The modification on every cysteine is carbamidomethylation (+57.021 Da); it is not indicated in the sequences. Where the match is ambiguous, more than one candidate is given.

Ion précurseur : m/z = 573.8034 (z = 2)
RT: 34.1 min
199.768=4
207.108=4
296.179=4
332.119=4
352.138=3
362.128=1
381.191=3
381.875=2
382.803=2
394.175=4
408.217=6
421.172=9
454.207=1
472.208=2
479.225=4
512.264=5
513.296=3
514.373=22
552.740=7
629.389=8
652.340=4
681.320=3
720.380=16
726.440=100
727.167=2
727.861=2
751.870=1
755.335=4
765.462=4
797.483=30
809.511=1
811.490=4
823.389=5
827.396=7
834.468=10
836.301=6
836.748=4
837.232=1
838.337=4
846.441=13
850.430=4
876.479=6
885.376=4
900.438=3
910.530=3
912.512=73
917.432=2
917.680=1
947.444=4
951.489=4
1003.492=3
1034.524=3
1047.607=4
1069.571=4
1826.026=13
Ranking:
- SFDAPDILLR: 0.99
Elemental formula: C52H83N13O16
Precursor mass error: -13.8 ppm
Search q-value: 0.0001
Measured neutral mass: 1145.592 Da
Fragment assignments: 514.373 -> y4, 629.389 -> y5, 726.440 -> y6, 797.483 -> y7, 912.512 -> y8, 421.172 -> b4, 332.119 -> b3-H2O

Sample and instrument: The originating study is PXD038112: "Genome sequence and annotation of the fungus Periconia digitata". Sample: Periconia digitata. Sample conditions: strain: Y3 (CNCM I-4278); material: mycelium. Digestion was done with trypsin. Tandem mass spectra were obtained on timsTOF Pro.